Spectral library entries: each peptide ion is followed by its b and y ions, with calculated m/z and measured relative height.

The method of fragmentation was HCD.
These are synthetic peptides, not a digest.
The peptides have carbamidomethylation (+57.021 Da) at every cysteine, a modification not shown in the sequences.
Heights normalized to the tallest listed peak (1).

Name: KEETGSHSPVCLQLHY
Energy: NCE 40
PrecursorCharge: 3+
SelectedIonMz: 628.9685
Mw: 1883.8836
mass_to_charge: [182.081, 258.145, 273.132, 319.140, 385.177, 387.187, 428.693, 432.224, 477.220, 488.235, 515.263, 526.754, 545.257, 560.283, 606.769, 632.289, 663.311, 673.367, 769.348, 833.397, 856.380, 932.466, 1029.519, 1052.501, 1116.551]
int: [0.072, 0.062, 0.082, 1.000, 0.175, 0.041, 0.134, 0.134, 0.062, 0.010, 0.113, 0.113, 0.031, 0.062, 0.103, 0.196, 0.031, 0.082, 0.082, 0.144, 0.093, 0.052, 0.103, 0.021, 0.031]
label: ["y1", "b2", "b5^2", "y2", "b7^2", "b3", "b8^2", "y3", "b9^2", "b4", "y8^2", "b10^2", "b5", "y4", "b11^2", "b6", "b12^2", "y5", "b7", "y6", "b8", "y7", "y8", "b10", "y9"]

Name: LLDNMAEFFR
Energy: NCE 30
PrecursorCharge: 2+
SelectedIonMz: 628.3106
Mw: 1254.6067
mass_to_charge: [175.119, 227.175, 322.187, 342.202, 456.245, 469.256, 587.286, 598.298, 669.336, 800.376, 914.419, 1029.446, 1142.530]
int: [0.070, 0.280, 0.070, 0.100, 0.030, 0.160, 0.030, 0.230, 0.620, 0.190, 0.300, 1.000, 0.150]
label: ["y1", "b2", "y2", "b3", "b4", "y3", "b5", "y4", "y5", "y6", "y7", "y8", "y9"]

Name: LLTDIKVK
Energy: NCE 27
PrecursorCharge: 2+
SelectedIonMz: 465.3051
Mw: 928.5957
mass_to_charge: [147.113, 227.175, 246.181, 328.223, 352.221, 374.276, 408.763, 443.250, 487.360, 602.387, 703.435, 783.497, 816.519]
int: [0.030, 0.290, 0.020, 0.020, 0.070, 0.050, 0.080, 0.030, 0.120, 0.110, 1.000, 0.020, 0.170]
label: ["y1", "b2", "y2", "b3", "y6^2", "y3", "y7^2", "b4", "y4", "y5", "y6", "b7", "y7"]

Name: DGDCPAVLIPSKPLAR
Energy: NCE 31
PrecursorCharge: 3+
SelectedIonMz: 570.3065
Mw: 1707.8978
mass_to_charge: [173.056, 175.119, 288.083, 292.698, 384.740, 441.282, 448.113, 456.293, 497.824, 547.358, 582.877, 584.388, 616.203, 631.403, 671.420, 711.419, 715.272, 768.473, 768.932, 797.443, 828.356, 881.557, 994.641, 1093.709]
int: [0.090, 0.060, 0.160, 0.010, 0.350, 0.060, 0.080, 0.140, 0.040, 0.060, 0.060, 0.020, 0.030, 0.350, 0.060, 0.050, 0.080, 1.000, 0.010, 0.030, 0.070, 0.130, 0.110, 0.020]
label: ["b2", "y1", "b3", "y5^2", "y7^2", "y8^2", "b4", "y4", "y9^2", "y10^2", "y11^2", "y5", "b6", "y12^2", "y6", "y13^2", "b7", "y7", "y14^2", "y15^2", "b8", "y8", "y9", "y10"]

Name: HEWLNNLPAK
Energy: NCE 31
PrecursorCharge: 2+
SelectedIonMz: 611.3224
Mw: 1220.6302
mass_to_charge: [147.113, 218.150, 267.109, 315.203, 397.683, 428.287, 453.188, 454.225, 538.270, 542.330, 566.272, 656.373, 680.315, 769.457, 794.358, 907.442, 955.536, 1075.532, 1084.579]
int: [0.230, 0.120, 0.800, 1.000, 0.070, 0.090, 0.180, 0.030, 0.020, 0.060, 0.100, 0.150, 0.120, 0.190, 0.350, 0.340, 0.590, 0.050, 0.290]
label: ["y1", "y2", "b2", "y3", "b6^2", "y4", "b3", "b7^2", "b9^2", "y5", "b4", "y6", "b5", "y7", "b6", "b7", "y8", "b9", "y9"]

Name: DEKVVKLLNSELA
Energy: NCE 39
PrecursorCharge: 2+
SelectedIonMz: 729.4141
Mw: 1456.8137
mass_to_charge: [203.139, 245.077, 373.172, 406.747, 463.289, 472.240, 520.311, 571.309, 699.404, 812.488, 887.520, 925.572, 986.588, 1039.615, 1126.647, 1255.689]
int: [0.550, 0.250, 0.320, 0.040, 0.020, 1.000, 0.020, 0.520, 0.100, 0.170, 0.060, 0.080, 0.040, 0.040, 0.020, 0.040]
label: ["y2", "b2", "b3", "b7^2", "b8^2", "b4", "b9^2", "b5", "b6", "b7", "y8", "b8", "y9", "b9", "b10", "b11"]

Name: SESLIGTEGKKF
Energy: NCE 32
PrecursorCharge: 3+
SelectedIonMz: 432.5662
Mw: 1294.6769
mass_to_charge: [166.086, 217.082, 294.181, 304.114, 355.198, 383.708, 422.276, 440.250, 479.298, 496.792, 540.308, 608.340, 709.388, 766.409, 879.493]
int: [0.480, 0.700, 0.300, 0.150, 0.080, 0.180, 0.050, 0.290, 0.240, 0.040, 0.050, 0.160, 0.150, 1.000, 0.470]
label: ["y1", "b2", "y2", "b3", "y6^2", "y7^2", "y3", "y8^2", "y4", "y9^2", "y10^2", "y5", "y6", "y7", "y8"]

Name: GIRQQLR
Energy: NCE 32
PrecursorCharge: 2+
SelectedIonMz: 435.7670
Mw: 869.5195
mass_to_charge: [171.113, 175.119, 288.203, 292.169, 327.214, 350.714, 416.262, 455.272, 544.320, 583.331, 696.415]
int: [0.200, 1.000, 0.130, 0.040, 0.240, 0.080, 0.170, 0.090, 0.590, 0.430, 0.410]
label: ["b2", "y1", "y2", "b5^2", "b3", "y5^2", "y3", "b4", "y4", "b5", "b6"]

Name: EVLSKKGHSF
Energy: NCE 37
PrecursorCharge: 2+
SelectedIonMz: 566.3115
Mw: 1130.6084
mass_to_charge: [166.086, 229.118, 253.118, 342.202, 390.177, 395.714, 440.256, 447.199, 452.256, 483.772, 501.790, 575.294, 703.389, 790.421, 879.505, 903.505]
int: [0.170, 0.790, 0.330, 0.070, 0.200, 0.160, 0.110, 0.250, 0.430, 0.200, 0.070, 0.470, 0.300, 1.000, 0.050, 0.730]
label: ["y1", "b2", "y2", "b3", "y3", "y7^2", "b8^2", "y4", "y8^2", "b9^2", "y9^2", "y5", "y6", "y7", "b8", "y8"]

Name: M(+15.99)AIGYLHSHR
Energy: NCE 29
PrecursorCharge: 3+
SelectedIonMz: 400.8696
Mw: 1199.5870
mass_to_charge: [175.119, 200.109, 219.080, 268.638, 312.178, 325.180, 332.164, 399.210, 406.712, 435.222, 491.764, 527.283, 536.269, 649.353, 812.416, 869.438]
int: [0.540, 0.020, 0.140, 0.500, 0.160, 0.330, 0.070, 1.000, 0.150, 0.780, 0.230, 0.080, 0.760, 0.280, 0.070, 0.220]
label: ["y1", "y3^2", "b2", "y4^2", "y2", "y5^2", "b3", "y3", "y6^2", "y7^2", "y8^2", "y9^2", "y4", "y5", "y6", "y7"]

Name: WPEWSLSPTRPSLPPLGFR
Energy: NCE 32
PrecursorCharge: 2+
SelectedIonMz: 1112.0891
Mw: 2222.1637
mass_to_charge: [175.119, 284.139, 322.187, 379.209, 413.182, 589.346, 599.261, 669.388, 686.398, 712.904, 769.446, 799.482, 812.962, 817.920, 886.409, 906.002, 922.988, 951.499, 970.523, 983.567, 1019.049, 1240.611, 1337.769, 1537.780, 1844.969]
int: [0.530, 0.080, 0.070, 0.090, 0.370, 0.070, 0.040, 0.340, 0.540, 0.140, 0.060, 0.070, 0.090, 0.030, 0.070, 1.000, 0.030, 0.030, 0.280, 0.530, 0.200, 0.180, 0.030, 0.250, 0.030]
label: ["y1", "b2", "y2", "y3", "b3", "y5", "b4", "y12^2", "y6", "y13^2", "y14^2", "y7", "y15^2", "b14^2", "b7", "y16^2", "b16^2", "b17^2", "y17^2", "y9", "y18^2", "b10", "y12", "b13", "b16"]

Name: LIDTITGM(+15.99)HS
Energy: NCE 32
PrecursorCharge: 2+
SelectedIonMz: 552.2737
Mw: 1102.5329
mass_to_charge: [227.175, 243.109, 342.202, 390.144, 443.250, 447.166, 548.213, 661.297, 762.345, 877.372, 990.456]
int: [0.390, 0.390, 0.200, 0.080, 0.130, 0.250, 0.660, 0.210, 0.330, 1.000, 0.090]
label: ["b2", "y2", "b3", "y3", "b4", "y4", "y5", "y6", "y7", "y8", "y9"]

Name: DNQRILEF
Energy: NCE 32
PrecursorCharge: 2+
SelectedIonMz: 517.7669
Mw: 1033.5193
mass_to_charge: [166.086, 230.077, 257.622, 295.129, 314.164, 514.237, 627.321, 677.398, 740.405, 805.457, 869.448]
int: [1.000, 0.080, 0.070, 0.050, 0.050, 0.420, 0.540, 0.110, 0.770, 0.150, 0.790]
label: ["y1", "b2", "b4^2", "y2", "b5^2", "b4", "b5", "y5", "b6", "y6", "b7"]

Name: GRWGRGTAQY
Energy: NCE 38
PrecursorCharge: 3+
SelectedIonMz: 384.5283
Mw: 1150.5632
mass_to_charge: [182.081, 214.130, 307.169, 335.680, 386.204, 400.209, 421.723, 457.231, 485.752, 771.401, 842.438]
int: [1.000, 0.270, 0.230, 0.140, 0.690, 0.130, 0.370, 0.100, 0.140, 0.180, 0.080]
label: ["y1", "b2", "b5^2", "b6^2", "b7^2", "b3", "b8^2", "b4", "b9^2", "b7", "b8"]